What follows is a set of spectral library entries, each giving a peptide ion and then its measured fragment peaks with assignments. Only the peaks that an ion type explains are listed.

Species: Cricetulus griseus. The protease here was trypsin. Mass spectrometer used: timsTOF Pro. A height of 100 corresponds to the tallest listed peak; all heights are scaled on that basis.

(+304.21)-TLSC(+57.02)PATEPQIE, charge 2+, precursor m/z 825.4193
102.055 13 imm E
148.061 39 y1
339.205 10 internal PQI
371.189 14 y3-H2O
399.188 7 internal PATE
406.267 6 b1
469.227 9 y4-NH3
486.258 67 y4
588.369 9 b3-H2O
624.301 5 internal PATEPQ
748.405 12 b4-H2O
766.406 100 b4
934.494 11 b6
1017.536 15 b7-H2O
1035.554 23 b7
1146.581 7 b8-H2O
1164.587 58 b8
Conf.: 0.99

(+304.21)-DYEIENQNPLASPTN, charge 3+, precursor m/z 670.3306
313.145 27 y3-H2O
400.178 3 y4-H2O
418.191 6 y4
583.304 31 b2
681.350 4 y7-H2O
682.336 7 y7-NH3
684.349 6 a3
699.364 5 y7
712.344 100 b3
807.427 13 b4-H2O
825.429 60 b4
954.477 13 b5
1068.524 10 b6
Conf.: 0.99

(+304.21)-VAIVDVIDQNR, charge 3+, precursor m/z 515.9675
305.214 3 cleaved tag
376.294 12 a1
404.285 38 b1
417.220 21 y3
475.319 100 b2
532.240 37 y4
560.399 15 a3
588.407 59 b3
645.336 37 y5
687.470 5 b4
744.413 12 y6
802.501 29 b5
859.432 53 y7
958.496 4 y8
Conf.: 0.99